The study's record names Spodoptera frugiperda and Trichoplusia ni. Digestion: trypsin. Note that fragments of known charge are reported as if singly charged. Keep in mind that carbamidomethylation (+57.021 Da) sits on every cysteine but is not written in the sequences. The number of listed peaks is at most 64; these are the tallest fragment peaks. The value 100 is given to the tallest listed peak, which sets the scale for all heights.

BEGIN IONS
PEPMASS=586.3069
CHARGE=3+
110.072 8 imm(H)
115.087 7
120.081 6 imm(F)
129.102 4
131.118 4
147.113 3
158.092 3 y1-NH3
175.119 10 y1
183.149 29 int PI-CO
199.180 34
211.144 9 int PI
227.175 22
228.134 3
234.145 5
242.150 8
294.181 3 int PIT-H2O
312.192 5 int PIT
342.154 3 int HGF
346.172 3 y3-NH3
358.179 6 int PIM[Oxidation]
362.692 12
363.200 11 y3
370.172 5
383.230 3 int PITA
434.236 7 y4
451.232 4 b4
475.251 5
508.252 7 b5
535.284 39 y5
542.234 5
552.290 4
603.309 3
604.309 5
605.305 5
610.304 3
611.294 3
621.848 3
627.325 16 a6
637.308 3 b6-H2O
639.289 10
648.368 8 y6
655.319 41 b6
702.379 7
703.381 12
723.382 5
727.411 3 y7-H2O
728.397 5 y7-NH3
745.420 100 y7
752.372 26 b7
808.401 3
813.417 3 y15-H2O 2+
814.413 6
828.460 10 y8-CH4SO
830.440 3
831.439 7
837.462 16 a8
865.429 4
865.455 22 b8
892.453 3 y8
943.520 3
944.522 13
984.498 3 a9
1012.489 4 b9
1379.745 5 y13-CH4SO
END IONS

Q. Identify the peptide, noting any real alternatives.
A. LAEHGFPIM[Oxidation]PITASTR [secure]

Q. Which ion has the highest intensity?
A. m/z 745.420, ion y7, the last 7 residues (PITASTR), charge 1+.